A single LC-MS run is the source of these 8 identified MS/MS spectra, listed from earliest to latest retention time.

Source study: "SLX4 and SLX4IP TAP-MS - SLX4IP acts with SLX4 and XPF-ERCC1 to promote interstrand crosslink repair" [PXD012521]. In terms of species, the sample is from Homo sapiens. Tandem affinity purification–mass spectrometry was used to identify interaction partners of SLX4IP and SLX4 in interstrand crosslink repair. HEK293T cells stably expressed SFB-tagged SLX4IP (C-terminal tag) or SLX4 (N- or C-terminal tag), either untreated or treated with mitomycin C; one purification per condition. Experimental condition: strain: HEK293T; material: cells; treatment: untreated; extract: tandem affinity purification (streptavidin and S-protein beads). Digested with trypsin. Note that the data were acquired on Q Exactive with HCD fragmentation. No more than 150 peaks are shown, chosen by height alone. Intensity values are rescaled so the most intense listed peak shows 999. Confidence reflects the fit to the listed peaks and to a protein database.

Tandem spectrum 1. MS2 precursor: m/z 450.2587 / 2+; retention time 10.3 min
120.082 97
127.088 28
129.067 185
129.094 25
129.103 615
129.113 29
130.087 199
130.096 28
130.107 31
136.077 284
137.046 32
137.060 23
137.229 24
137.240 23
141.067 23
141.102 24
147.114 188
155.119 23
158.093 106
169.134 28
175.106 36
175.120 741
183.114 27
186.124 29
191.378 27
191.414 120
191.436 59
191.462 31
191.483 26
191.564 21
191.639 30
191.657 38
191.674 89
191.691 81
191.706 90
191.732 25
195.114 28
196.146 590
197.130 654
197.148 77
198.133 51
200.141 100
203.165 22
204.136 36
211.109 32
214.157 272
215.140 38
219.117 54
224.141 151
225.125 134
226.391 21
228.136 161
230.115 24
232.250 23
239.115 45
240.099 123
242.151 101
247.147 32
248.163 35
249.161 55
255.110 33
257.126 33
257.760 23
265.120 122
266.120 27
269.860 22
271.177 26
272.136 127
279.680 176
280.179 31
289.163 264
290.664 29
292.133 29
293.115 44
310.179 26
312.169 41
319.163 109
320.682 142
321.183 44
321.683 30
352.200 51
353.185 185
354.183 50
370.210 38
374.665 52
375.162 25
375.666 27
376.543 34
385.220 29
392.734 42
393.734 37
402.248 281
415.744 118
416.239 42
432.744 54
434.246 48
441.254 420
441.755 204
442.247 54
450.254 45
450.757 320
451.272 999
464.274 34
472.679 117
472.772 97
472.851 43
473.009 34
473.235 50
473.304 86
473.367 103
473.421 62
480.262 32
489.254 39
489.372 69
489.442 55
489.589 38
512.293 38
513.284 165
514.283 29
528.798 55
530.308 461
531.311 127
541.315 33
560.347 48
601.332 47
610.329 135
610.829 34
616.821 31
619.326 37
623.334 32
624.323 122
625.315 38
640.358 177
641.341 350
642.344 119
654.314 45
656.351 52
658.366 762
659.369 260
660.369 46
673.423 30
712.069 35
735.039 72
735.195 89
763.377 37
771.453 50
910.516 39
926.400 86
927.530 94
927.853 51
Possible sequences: {"QIQQLNR": "99%"}
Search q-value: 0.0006
Annotation:
| m/z | ion |
|---|---|
| 129.113 | immonium R |
| 158.093 | y1-17 |
| 175.120 | y1 |
| 214.157 | a2 |
| 224.141 | b2-18 |
| 225.125 | b2-17 |
| 242.151 | b2 |
| 272.136 | y2-17 |
| 289.163 | y2 |
| 352.200 | b3-18 |
| 353.185 | b3-17 |
| 370.210 | b3 |
| 385.220 | y3-17 |
| 402.248 | y3 |
| 441.254 | prec-18(2+) |
| 441.755 | prec-18(2+) M+1 |
| 480.262 | b4-18 |
| 512.293 | y4-18 |
| 513.284 | y4-17 |
| 514.283 | y4-17 M+1 |
| 530.308 | y4 |
| 531.311 | y4 M+1 |
| 641.341 | y5-17 |
| 642.344 | y5-17 M+1 |
| 658.366 | y5 |
| 659.369 | y5 M+1 |
| 660.369 | y5 M+2 |
| 771.453 | y6 |

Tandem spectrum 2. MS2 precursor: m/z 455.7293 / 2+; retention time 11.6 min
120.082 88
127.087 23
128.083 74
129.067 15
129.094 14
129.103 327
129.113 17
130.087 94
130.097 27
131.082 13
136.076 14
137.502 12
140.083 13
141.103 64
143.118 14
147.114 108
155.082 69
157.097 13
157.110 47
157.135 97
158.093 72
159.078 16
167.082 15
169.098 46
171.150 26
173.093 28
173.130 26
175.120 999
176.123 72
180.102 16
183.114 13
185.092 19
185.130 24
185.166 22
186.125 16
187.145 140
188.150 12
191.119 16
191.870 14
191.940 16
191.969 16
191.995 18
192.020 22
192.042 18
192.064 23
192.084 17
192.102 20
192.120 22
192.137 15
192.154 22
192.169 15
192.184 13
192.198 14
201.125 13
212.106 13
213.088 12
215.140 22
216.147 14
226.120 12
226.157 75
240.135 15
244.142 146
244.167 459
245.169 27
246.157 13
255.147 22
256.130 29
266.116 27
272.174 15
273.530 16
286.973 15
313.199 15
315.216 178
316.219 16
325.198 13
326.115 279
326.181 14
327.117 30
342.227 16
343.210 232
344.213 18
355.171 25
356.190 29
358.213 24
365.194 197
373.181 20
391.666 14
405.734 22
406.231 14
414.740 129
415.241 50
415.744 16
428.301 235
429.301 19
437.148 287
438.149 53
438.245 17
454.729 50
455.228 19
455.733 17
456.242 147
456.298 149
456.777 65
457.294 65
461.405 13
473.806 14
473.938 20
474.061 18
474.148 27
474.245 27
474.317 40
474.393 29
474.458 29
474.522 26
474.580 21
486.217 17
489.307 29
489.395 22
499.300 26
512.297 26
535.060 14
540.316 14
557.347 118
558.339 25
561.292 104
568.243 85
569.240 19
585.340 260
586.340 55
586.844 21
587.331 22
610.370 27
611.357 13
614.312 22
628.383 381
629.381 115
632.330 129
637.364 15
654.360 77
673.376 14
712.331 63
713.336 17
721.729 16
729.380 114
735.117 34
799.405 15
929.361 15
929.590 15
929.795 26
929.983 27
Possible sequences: {"(pyro)-QPDPFAPR": "85%"}
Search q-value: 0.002
Annotation:
| m/z | ion |
|---|---|
| 120.082 | immonium F |
| 129.113 | immonium R |
| 157.110 | y1-18 |
| 158.093 | y1-17 |
| 175.120 | y1 |
| 176.123 | y1 M+1 |
| 192.064 | b2-17 |
| 255.147 | y2-17 |
| 272.174 | y2 |
| 325.198 | y3-18 |
| 326.181 | y3-17 |
| 343.210 | y3 |
| 344.213 | y3 M+1 |
| 568.243 | b5 |
| 587.331 | y5 |
| 799.405 | y7 |

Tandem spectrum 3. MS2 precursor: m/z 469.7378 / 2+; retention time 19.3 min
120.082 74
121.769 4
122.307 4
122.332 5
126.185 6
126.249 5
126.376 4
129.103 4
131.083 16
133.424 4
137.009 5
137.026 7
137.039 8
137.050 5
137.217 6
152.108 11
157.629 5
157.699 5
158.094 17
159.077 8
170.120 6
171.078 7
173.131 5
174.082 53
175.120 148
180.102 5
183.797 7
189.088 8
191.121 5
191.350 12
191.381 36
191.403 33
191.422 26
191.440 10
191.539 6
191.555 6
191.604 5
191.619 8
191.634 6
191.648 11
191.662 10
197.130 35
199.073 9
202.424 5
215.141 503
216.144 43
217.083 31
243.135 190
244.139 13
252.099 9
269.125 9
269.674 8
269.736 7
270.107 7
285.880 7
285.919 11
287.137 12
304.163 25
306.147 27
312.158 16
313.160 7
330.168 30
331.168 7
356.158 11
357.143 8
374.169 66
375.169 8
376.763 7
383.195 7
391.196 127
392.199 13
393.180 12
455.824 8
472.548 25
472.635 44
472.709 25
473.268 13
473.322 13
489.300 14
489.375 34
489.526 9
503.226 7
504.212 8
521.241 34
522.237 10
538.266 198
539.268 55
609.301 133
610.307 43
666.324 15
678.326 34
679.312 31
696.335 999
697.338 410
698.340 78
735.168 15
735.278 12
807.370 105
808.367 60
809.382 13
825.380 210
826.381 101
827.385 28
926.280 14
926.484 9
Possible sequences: {"LESAFSER": "99%"}
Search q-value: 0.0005
Annotation:
| m/z | ion |
|---|---|
| 120.082 | immonium F |
| 131.083 | internal SA-28 |
| 158.094 | y1-17 |
| 159.077 | internal SA |
| 175.120 | y1 |
| 189.088 | internal ES-28 |
| 199.073 | internal ES-18 |
| 215.141 | a2 |
| 216.144 | a2 M+1 |
| 217.083 | internal ES |
| 243.135 | b2 |
| 244.139 | b2 M+1 |
| 287.137 | y2-17 |
| 304.163 | y2 |
| 306.147 | internal SAF |
| 312.158 | b3-18 |
| 313.160 | b3-18 M+1 |
| 330.168 | b3 |
| 374.169 | y3-17 |
| 375.169 | y3-17 M+1 |
| 383.195 | b4-18 |
| 391.196 | y3 |
| 392.199 | y3 M+1 |
| 393.180 | internal SAFS |
| 521.241 | y4-17 |
| 538.266 | y4 |
| 539.268 | y4 M+1 |
| 609.301 | y5 |
| 610.307 | y5 M+1 |
| 678.326 | y6-18 |
| 679.312 | y6-17 |
| 696.335 | y6 |
| 697.338 | y6 M+1 |
| 698.340 | y6 M+2 |
| 807.370 | y7-18 |
| 808.367 | y7-18 M+1 |
| 825.380 | y7 |
| 826.381 | y7 M+1 |
| 827.385 | y7 M+2 |

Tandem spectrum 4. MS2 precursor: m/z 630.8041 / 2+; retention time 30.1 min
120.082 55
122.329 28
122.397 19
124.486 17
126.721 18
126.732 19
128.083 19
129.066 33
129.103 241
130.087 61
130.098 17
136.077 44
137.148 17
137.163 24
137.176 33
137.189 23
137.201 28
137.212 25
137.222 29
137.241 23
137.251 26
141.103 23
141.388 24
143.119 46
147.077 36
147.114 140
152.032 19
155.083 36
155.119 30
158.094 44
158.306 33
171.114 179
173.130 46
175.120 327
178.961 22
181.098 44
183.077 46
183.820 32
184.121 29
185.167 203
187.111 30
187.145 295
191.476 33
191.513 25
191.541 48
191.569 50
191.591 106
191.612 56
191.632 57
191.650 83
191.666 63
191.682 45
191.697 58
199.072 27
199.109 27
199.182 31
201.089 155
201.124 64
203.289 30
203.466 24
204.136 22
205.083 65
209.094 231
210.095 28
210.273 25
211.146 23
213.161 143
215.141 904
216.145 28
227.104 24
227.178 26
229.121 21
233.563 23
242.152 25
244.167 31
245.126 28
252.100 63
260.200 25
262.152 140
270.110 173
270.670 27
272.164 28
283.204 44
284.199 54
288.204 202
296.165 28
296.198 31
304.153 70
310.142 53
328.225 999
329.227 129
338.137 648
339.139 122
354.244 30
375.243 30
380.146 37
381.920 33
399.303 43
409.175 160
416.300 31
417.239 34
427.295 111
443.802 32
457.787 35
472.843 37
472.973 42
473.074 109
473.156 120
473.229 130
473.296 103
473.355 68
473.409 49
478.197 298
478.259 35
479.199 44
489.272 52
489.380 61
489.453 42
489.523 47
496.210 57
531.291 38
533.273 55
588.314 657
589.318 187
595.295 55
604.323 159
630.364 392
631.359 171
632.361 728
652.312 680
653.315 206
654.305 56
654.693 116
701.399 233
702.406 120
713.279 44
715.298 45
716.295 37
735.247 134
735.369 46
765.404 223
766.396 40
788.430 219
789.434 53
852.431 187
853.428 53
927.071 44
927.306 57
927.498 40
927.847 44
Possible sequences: {"(pyro)-QPEASIGSM(ox)VSR": "99%"}
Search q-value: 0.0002
Annotation:
| m/z | ion |
|---|---|
| 158.094 | y1-17 |
| 175.120 | y1 |
| 181.098 | a2 |
| 209.094 | b2 |
| 210.095 | b2 M+1 |
| 245.126 | y2-17 |
| 262.152 | y2 |
| 272.164 | internal ASI |
| 310.142 | a3 |
| 338.137 | b3 |
| 339.139 | b3 M+1 |
| 409.175 | b4 |
| 478.197 | b5-18 |
| 479.199 | b5-18 M+1 |
| 496.210 | b5 |
| 531.291 | y5-64 |
| 588.314 | y6-64 |
| 589.318 | y6-64 M+1 |
| 595.295 | y5 |
| 652.312 | y6 |
| 653.315 | y6 M+1 |
| 701.399 | y7-64 |
| 702.406 | y7-64 M+1 |
| 765.404 | y7 |
| 788.430 | y8-64 |
| 789.434 | y8-64 M+1 |
| 852.431 | y8 |
| 853.428 | y8 M+1 |

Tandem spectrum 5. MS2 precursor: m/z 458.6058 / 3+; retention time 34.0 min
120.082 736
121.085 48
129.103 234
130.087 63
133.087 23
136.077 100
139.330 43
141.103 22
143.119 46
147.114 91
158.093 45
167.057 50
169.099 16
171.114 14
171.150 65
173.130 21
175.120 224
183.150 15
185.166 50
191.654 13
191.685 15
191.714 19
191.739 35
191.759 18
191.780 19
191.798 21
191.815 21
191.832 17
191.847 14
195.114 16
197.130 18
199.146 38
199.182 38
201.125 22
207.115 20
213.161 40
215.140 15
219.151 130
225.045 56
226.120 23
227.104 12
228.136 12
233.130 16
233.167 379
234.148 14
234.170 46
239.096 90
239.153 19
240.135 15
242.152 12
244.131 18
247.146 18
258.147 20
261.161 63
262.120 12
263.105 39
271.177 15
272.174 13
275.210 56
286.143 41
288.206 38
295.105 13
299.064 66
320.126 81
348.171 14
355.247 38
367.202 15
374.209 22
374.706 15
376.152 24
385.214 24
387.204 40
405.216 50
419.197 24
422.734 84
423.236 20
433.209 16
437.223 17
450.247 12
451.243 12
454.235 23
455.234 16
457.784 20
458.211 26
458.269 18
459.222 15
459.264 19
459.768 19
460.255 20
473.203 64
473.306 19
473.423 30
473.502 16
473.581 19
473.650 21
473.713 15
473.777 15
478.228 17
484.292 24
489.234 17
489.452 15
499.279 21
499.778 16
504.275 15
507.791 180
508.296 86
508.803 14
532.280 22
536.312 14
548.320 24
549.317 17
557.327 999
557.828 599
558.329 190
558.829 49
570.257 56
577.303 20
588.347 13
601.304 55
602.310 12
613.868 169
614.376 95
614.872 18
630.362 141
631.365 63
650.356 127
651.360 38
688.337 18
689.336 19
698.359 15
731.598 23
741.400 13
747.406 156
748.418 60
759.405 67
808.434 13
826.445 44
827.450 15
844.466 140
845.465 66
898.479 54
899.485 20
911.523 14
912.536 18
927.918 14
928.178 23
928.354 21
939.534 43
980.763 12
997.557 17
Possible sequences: {"FIVVREPSGTLR": "99%"}
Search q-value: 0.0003
Annotation:
| m/z | ion |
|---|---|
| 120.082 | immonium F |
| 121.085 | immonium F M+1 |
| 158.093 | y1-17 |
| 171.150 | internal VV-28 |
| 175.120 | y1 |
| 185.166 | internal IV-28 |
| 197.130 | internal TL-18 |
| 199.146 | internal VV |
| 213.161 | internal IV |
| 215.140 | internal TL |
| 227.104 | internal EP |
| 233.167 | a2 |
| 234.170 | a2 M+1 |
| 261.161 | b2 |
| 271.177 | y2-17 |
| 288.206 | y2 |
| 355.247 | internal VVR |
| 484.292 | internal VVRE |
| 499.279 | y9-17(2+) |
| 499.778 | y9-17(2+) M+1 |
| 507.791 | y9(2+) |
| 508.296 | y9(2+) M+1 |
| 548.320 | y10-18(2+) |
| 557.327 | y10(2+) |
| 557.828 | y10(2+) M+1 |
| 558.329 | y10(2+) M+2 |
| 558.829 | y10(2+) M+3 |
| 613.868 | y11(2+) |
| 630.362 | y6 |
| 631.365 | y6 M+1 |
| 741.400 | y7-18 |
| 759.405 | y7 |
| 898.479 | y8-17 |
| 899.485 | y8-17 M+1 |
| 997.557 | y9-17 |
Further peaks fit a co-eluting peptide: VFDGIPPPYDKK, charge 3, m/z 459.25; its peaks: y1 147.114, b2 247.146, y2 275.210, b4 419.197, b5 532.280, y5 650.356, y6 747.406, y7 844.466

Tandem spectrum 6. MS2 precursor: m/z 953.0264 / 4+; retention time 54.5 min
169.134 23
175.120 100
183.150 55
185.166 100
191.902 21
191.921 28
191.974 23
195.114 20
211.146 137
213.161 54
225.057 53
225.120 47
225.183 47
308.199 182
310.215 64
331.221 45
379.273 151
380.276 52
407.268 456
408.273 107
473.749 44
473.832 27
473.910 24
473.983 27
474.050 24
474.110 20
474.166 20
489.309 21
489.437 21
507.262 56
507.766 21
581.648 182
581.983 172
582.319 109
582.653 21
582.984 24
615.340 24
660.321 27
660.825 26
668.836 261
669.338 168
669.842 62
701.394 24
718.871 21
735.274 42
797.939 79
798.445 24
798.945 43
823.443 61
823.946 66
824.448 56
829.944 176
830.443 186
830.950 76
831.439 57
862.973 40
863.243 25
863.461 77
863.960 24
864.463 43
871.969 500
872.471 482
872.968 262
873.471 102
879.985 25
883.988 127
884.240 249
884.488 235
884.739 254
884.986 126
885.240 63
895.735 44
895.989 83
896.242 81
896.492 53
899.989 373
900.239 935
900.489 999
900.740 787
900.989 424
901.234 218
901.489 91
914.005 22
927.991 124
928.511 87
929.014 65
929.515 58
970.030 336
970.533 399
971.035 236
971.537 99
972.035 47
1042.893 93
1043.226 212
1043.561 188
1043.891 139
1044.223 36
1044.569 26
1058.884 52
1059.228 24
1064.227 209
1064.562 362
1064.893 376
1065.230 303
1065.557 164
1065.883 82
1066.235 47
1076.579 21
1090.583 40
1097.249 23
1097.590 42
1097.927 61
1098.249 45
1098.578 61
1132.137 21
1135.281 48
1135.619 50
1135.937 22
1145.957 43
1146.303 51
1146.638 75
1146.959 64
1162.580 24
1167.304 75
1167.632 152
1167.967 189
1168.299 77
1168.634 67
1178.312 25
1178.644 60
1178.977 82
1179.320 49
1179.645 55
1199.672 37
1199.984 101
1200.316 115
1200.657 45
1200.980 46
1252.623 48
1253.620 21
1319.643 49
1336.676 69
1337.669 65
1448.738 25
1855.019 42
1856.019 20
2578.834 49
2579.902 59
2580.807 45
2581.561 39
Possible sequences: {"LVPPLVPQRPAQGLM(ox)QEPVPPLVPPEHSELSERR": "90%"}
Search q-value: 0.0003
Annotation:
| m/z | ion |
|---|---|
| 175.120 | y1 |
| 185.166 | a2 |
| 213.161 | b2 |
| 308.199 | internal PPL |
| 310.215 | b3 |
| 331.221 | y2 |
| 379.273 | a4 |
| 380.276 | a4 M+1 |
| 407.268 | b4 |
| 408.273 | b4 M+1 |
| 507.262 | y8(2+) |
| 507.766 | y8(2+) M+1 |
| 581.648 | y15(3+) |
| 581.983 | y15(3+) M+1 |
| 582.319 | y15(3+) M+2 |
| 582.653 | y15(3+) M+3 |
| 660.321 | y11-17(2+) |
| 660.825 | y11-17(2+) M+1 |
| 668.836 | y11(2+) |
| 669.338 | y11(2+) M+1 |
| 669.842 | y11(2+) M+2 |
| 823.443 | y14(2+) |
| 823.946 | y14(2+) M+1 |
| 824.448 | y14(2+) M+2 |
| 863.461 | y15-17(2+) |
| 863.960 | y15-17(2+) M+1 |
| 864.463 | y15-17(2+) M+2 |
| 871.969 | y15(2+) |
| 872.471 | y15(2+) M+1 |
| 872.968 | y15(2+) M+2 |
| 873.471 | y15(2+) M+3 |
| 899.989 | y32(4+) |
| 900.239 | y32(4+) M+1 |
| 900.489 | y32(4+) M+2 |
| 900.740 | y32(4+) M+3 |
| 970.030 | y17(2+) |
| 970.533 | y17(2+) M+1 |
| 971.035 | y17(2+) M+2 |
| 971.537 | y17(2+) M+3 |
| 1064.227 | y28(3+) |
| 1064.562 | y28(3+) M+1 |
| 1064.893 | y28(3+) M+2 |
| 1065.230 | y28(3+) M+3 |
| 1097.249 | y29(3+) |
| 1097.590 | y29(3+) M+1 |
| 1097.927 | y29(3+) M+2 |
| 1167.304 | y31(3+) |
| 1167.632 | y31(3+) M+1 |
| 1167.967 | y31(3+) M+2 |
| 1168.299 | y31(3+) M+3 |
| 1319.643 | y11-17 |
| 1336.676 | y11 |
| 1337.669 | y11 M+1 |

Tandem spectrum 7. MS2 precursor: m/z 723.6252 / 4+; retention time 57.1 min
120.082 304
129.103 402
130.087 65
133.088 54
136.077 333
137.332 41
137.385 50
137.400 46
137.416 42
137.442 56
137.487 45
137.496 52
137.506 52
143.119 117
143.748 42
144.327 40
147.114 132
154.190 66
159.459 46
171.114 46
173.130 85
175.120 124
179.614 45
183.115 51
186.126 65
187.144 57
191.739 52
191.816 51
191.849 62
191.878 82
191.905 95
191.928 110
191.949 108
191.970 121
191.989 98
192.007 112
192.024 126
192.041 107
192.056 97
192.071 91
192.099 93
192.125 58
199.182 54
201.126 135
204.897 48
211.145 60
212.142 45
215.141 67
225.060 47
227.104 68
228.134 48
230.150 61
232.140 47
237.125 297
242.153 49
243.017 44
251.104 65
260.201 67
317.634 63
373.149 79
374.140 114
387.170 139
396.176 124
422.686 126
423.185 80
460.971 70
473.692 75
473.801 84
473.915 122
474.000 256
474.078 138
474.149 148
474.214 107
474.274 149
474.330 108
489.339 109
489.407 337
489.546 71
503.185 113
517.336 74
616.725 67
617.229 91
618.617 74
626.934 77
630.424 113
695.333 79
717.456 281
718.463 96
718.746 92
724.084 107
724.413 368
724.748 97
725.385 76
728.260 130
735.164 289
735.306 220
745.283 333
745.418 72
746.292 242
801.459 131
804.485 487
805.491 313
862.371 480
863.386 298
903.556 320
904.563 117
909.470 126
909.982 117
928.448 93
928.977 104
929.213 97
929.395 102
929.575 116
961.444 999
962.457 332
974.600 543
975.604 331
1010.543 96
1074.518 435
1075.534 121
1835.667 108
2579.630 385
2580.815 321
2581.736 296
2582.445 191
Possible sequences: {"KGEQM(ox)NSAVLPEM(ox)ENQVAVSSLSAVIK": "99%"}
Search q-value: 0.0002
Annotation:
| m/z | ion |
|---|---|
| 129.103 | y1-18 |
| 130.087 | y1-17 |
| 147.114 | y1 |
| 186.126 | b2 |
| 260.201 | y2 |
| 374.140 | internal PEM(ox) |
| 387.170 | b7-18(2+) |
| 396.176 | b7(2+) |
| 422.686 | b8-18(2+) |
| 423.185 | b8-18(2+) M+1 |
| 503.185 | internal PEM(ox)E |
| 517.336 | y5 |
| 617.229 | internal PEM(ox)EN |
| 630.424 | y6 |
| 717.456 | y7 |
| 718.463 | y7 M+1 |
| 745.283 | internal PEM(ox)ENQ |
| 746.292 | internal PEM(ox)ENQ M+1 |
| 804.485 | y8 |
| 805.491 | y8 M+1 |
| 862.371 | b8 |
| 903.556 | y9 |
| 904.563 | y9 M+1 |
| 909.470 | y17(2+) |
| 961.444 | b9 |
| 974.600 | y10 |
| 975.604 | y10 M+1 |
| 1074.518 | b10 |

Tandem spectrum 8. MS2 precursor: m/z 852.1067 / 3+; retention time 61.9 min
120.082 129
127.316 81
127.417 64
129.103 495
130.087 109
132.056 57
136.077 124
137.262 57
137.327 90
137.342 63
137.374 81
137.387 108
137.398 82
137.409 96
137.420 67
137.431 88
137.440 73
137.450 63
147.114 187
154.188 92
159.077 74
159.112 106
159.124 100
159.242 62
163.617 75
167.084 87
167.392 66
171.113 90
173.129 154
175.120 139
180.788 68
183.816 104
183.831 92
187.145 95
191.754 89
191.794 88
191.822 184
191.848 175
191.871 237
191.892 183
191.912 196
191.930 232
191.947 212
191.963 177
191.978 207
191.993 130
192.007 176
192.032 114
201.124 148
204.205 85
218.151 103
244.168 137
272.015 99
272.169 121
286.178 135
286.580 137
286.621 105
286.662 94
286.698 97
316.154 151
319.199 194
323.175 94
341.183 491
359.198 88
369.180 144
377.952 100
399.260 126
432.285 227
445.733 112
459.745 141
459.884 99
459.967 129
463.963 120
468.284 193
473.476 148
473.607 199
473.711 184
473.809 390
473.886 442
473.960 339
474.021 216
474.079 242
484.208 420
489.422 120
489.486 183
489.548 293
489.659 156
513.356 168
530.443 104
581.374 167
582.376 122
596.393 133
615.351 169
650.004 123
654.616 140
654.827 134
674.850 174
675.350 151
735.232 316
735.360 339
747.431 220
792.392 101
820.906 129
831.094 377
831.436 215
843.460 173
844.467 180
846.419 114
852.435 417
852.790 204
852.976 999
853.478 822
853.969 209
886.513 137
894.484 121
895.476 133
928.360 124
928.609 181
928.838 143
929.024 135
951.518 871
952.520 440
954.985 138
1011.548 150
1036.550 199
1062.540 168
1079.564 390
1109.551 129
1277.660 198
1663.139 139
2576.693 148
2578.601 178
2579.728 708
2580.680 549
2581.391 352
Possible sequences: {"(pyro)-QGSLDSTM(ox)KGKETLQGFVTDITAK": "90%"}
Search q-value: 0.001
Annotation:
| m/z | ion |
|---|---|
| 120.082 | immonium F |
| 129.103 | y1-18 |
| 130.087 | y1-17 |
| 147.114 | y1 |
| 201.124 | y2-17 |
| 218.151 | y2 |
| 319.199 | y3 |
| 341.183 | a4 |
| 369.180 | b4 |
| 432.285 | y4 |
| 484.208 | b5 |
| 747.431 | y7 |
| 846.419 | prec-17(3+) |
| 951.518 | y9 |
| 952.520 | y9 M+1 |
| 1062.540 | y10-17 |
| 1109.551 | b21-18(2+) |